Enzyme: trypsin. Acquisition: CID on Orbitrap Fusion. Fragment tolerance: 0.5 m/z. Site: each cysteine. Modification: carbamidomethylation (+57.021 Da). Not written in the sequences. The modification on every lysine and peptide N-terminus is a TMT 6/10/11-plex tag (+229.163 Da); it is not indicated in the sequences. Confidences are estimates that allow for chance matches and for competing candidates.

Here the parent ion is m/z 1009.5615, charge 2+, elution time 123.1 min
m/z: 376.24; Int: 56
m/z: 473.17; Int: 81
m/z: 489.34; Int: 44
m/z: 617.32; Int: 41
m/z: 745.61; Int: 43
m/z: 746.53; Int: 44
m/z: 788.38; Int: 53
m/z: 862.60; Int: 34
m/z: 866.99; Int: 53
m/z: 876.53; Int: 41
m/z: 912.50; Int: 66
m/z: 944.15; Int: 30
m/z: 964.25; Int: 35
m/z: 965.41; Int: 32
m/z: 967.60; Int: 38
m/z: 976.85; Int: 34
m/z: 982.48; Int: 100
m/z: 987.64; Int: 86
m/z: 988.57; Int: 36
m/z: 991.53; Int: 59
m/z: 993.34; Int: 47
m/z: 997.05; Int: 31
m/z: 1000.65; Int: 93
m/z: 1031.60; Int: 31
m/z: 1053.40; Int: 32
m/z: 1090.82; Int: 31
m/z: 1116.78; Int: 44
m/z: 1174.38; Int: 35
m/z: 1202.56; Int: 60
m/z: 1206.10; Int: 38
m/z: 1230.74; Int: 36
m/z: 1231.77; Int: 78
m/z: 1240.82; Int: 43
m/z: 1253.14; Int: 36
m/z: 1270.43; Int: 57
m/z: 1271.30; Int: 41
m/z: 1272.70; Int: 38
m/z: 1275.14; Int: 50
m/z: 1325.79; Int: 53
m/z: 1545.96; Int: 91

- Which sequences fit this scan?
  - QDTTLNELQEQLK, 99%

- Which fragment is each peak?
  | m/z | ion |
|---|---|
| 376.24 | y1 |
| 489.34 | y2 |
| 617.32 | y3 |
| 746.53 | y4 |
| 987.64 | y6 |
| 1116.78 | y7 |
| 1230.74 | y8 |
| 1545.96 | y11 |
| 473.17 | b2 |
| 788.38 | b5 |
| 1031.60 | b7 |
| 1272.70 | b9 |
| 1000.65 | precursor-18^2 |
| 988.57 | y6 13C |

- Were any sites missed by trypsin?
  The peptide contains none.

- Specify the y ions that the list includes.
  y1, y2, y3, y4, y6, y7, y8 and y11.